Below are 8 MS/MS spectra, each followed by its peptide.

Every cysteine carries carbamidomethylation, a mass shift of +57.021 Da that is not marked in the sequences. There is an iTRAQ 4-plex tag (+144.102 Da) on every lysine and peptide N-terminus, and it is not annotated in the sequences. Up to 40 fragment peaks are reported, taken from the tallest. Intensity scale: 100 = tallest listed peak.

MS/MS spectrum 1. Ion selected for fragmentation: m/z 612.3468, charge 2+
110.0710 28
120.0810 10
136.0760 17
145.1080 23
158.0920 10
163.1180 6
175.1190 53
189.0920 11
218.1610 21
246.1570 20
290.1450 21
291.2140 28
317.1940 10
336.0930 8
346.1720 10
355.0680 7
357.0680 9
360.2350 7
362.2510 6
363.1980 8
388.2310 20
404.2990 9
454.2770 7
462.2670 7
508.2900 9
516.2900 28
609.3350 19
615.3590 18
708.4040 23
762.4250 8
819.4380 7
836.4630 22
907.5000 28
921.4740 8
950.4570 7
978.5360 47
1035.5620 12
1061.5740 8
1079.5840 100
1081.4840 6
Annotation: 175.12 = y1 +R | 363.20 = y3 +ST | 462.27 = y4 +V | 609.34 = y5 +F | 708.40 = y6 +V | 836.46 = y7 +Q | 907.50 = y8 +A | 978.54 = y9 +A | 246.16 = b1 +T | 317.19 = b2 +A | 388.23 = b3 +A | 516.29 = b4 +Q | 615.36 = b5 +V | 762.43 = b6 +F | 158.09 = y1-NH3 | 346.17 = y3-NH3 | 819.44 = y7-NH3 | 218.16 = a1 | 360.24 = a3 | 120.08 = imm F | 145.11 = tag ion
Interpretation: TAAQVFVSTR
How sure: 99%
Precursor error: -0.1 ppm
Species: Mus musculus
Observed mass: 1222.679 Da

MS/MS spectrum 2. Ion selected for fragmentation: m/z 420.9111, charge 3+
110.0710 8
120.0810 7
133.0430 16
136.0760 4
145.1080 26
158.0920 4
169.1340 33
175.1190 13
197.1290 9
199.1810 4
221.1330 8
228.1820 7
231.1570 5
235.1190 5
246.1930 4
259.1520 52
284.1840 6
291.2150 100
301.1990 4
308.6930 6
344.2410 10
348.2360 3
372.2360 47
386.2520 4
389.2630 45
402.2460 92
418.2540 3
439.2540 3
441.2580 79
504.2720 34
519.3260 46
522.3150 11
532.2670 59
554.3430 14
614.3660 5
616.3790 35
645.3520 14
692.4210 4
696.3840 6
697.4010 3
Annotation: 291.22 = y1 +K | 519.33 = y3 +VE | 616.38 = y4 +P | 308.69 = y4++ | 259.15 = b1 +N | 372.24 = b2 +L | 532.27 = b3 +C | 645.35 = b4 +L | 402.25 = y2-H2O | 231.16 = a1 | 344.24 = a2 | 504.27 = a3 | 169.13 = int PV-CO | 197.13 = int PV | 439.25 = int LPVE | 133.04 = imm C(cam) | 145.11 = tag ion
Interpretation: NLCLPVEK
How sure: 99%
Precursor error: -2.9 ppm
Species: Mus musculus
Observed mass: 1259.711 Da

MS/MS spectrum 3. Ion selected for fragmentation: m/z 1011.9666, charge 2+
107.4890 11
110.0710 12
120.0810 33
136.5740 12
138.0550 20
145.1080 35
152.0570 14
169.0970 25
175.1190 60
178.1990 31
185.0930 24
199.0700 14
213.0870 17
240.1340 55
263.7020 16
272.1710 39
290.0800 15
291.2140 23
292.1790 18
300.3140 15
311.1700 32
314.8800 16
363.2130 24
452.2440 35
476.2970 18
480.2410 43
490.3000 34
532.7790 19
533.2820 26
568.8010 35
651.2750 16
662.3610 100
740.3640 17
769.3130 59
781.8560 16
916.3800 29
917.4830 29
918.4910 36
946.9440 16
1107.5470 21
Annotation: 175.12 = y1 +R | 490.30 = y4 +TTL | 1107.55 = y9 | 292.18 = b1 +F | 480.24 = b3 +GM | 769.31 = b5 +CE | 916.38 = b6 +F | 452.24 = a3 | 120.08 = imm F | 145.11 = tag ion
Interpretation: FGMCEFLQCSETTLR
How sure: 90%
Precursor error: +2.7 ppm
Species: Mus musculus
Observed mass: 2021.919 Da

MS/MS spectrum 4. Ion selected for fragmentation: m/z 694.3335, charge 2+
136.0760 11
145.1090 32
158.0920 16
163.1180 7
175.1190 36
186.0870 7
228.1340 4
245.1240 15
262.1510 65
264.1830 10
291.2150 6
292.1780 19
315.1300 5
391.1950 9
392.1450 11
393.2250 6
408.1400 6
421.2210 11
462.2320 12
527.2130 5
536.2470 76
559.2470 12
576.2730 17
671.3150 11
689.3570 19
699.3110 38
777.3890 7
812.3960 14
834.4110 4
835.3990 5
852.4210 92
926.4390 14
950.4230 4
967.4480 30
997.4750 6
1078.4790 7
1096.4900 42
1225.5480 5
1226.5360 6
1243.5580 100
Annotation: 175.12 = y1 +R | 262.15 = y2 +S | 391.20 = y3 +E | 462.23 = y4 +A | 576.27 = y5 +N | 689.36 = y6 +L | 852.42 = y7 +Y | 967.45 = y8 +D | 1096.49 = y9 +E | 292.18 = b1 +F | 421.22 = b2 +E | 536.25 = b3 +D | 699.31 = b4 +Y | 812.40 = b5 +L | 926.44 = b6 +N | 997.48 = b7 +A | 158.09 = y1-NH3 | 245.12 = y2-NH3 | 559.25 = y5-NH3 | 834.41 = y7-H2O | 835.40 = y7-NH3 | 950.42 = y8-NH3 | 1078.48 = y9-H2O | 264.18 = a1 | 393.23 = a2 | 671.32 = a4 | 186.09 = int NA | 228.13 = int LN | 315.13 = int NAE | 408.14 = int EDY | 136.08 = imm Y | 145.11 = tag ion
Interpretation: FEDYLNAESR
How sure: 99%
Precursor error: -0.9 ppm
Species: Mus musculus
Observed mass: 1386.652 Da

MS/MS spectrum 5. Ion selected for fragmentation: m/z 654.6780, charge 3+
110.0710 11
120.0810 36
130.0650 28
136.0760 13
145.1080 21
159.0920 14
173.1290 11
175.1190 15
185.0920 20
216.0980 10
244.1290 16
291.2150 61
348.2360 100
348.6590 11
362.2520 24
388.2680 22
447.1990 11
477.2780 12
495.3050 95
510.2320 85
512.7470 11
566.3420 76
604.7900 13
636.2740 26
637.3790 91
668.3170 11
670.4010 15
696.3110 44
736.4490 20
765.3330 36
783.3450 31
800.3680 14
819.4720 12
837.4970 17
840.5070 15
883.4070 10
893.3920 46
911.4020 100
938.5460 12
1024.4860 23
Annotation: 291.22 = y1 +K | 348.24 = y2 +G | 495.31 = y3 +F | 566.34 = y4 +A | 637.38 = y5 +A | 736.45 = y6 +V | 837.50 = y7 +T | 938.55 = y8 +T | 510.23 = b3 +SYD | 696.31 = b4 +W | 783.35 = b5 +S | 911.40 = b6 +Q | 1024.49 = b7 +I | 765.33 = b5-H2O | 893.39 = b6-H2O | 668.32 = a4 | 883.41 = a6 | 216.10 = int SQ | 120.08 = imm F | 136.08 = imm Y | 159.09 = imm W | 145.11 = tag ion
Interpretation: SYDWSQITTVAAFGK
How sure: 99%
Precursor error: -0.8 ppm
Species: Mus musculus
Observed mass: 1961.012 Da

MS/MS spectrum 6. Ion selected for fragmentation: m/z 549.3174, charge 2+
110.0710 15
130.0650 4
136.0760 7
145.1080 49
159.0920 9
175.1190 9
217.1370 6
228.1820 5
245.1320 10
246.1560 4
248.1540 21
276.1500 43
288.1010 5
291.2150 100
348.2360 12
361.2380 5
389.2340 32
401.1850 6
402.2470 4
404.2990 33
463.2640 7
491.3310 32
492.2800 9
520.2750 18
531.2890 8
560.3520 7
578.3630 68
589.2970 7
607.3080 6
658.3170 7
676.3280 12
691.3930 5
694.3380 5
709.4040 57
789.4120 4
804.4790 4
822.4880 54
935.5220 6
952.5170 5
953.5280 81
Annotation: 291.22 = y1 +K | 404.30 = y2 +I | 491.33 = y3 +S | 578.36 = y4 +S | 709.40 = y5 +M | 822.49 = y6 +L | 276.15 = b1 +M | 389.23 = b2 +L | 520.28 = b3 +M | 607.31 = b4 +S | 694.34 = b5 +S | 560.35 = y4-H2O | 691.39 = y5-H2O | 804.48 = y6-H2O | 589.30 = b4-H2O | 676.33 = b5-H2O | 789.41 = b6-H2O | 248.15 = a1 | 361.24 = a2 | 492.28 = a3 | 217.14 = int LM-CO | 245.13 = int LM | 145.11 = tag ion
Interpretation: MLMSSIK
How sure: 99%
Precursor error: -2.3 ppm
Species: Mus musculus
Observed mass: 1096.620 Da

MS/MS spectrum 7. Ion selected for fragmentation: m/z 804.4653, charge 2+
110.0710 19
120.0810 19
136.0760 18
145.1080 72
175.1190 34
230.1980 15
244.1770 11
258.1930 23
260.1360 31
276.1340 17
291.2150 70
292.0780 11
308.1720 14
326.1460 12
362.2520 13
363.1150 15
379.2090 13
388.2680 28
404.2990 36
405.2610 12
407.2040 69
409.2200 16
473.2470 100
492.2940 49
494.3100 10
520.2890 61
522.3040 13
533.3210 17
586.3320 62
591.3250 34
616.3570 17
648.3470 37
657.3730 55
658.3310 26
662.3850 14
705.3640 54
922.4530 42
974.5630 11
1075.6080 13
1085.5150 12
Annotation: 291.22 = y1 +K | 404.30 = y2 +I | 662.39 = y4 +EE | 974.56 = y7 +ALQ | 258.19 = b1 +L | 405.26 = b2 +F | 533.32 = b3 +Q | 616.36 = b4-H2O | 230.20 = a1 | 120.08 = imm F | 145.11 = tag ion
Interpretation: LFQTALQEEIK
How sure: 99%
Precursor error: -0.8 ppm
Species: Mus musculus
Observed mass: 1606.916 Da

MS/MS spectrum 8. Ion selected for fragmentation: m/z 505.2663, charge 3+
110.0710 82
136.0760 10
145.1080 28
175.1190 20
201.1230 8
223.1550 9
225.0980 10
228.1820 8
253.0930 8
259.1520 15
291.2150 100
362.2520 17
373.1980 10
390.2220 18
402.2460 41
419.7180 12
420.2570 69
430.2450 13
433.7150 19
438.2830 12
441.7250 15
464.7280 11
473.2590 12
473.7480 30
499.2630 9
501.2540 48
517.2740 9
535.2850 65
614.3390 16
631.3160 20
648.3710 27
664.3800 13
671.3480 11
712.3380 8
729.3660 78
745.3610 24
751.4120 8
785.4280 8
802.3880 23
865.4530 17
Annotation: 291.22 = y1 +K | 420.26 = y2 +E | 535.29 = y3 +D | 648.37 = y4 +I | 785.43 = y5 +H | 259.15 = b1 +N | 373.20 = b2 +N | 501.25 = b3 +Q | 614.34 = b4 +I | 729.37 = b5 +D | 433.72 = b6++ +H | 402.25 = y2-H2O | 517.27 = y3-H2O | 441.73 = y6-H2O++ | 712.34 = b5-NH3 | 473.26 = a3 | 499.26 = prec-H2O+++ | 225.10 = int DH-CO | 253.09 = int DH | 110.07 = imm H | 145.11 = tag ion
Interpretation: NNQIDHIDEK
How sure: 99%
Precursor error: -0.4 ppm
Species: Mus musculus
Observed mass: 1512.777 Da

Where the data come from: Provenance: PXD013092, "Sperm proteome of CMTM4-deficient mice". Taxonomy: Mus musculus. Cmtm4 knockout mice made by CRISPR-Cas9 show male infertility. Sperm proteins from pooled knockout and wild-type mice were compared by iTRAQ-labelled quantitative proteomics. The sample: material: sperm; itraq mix: Cmtm4 knockout and wild type. The peptides result from digestion with trypsin. Instrument = Q Exactive.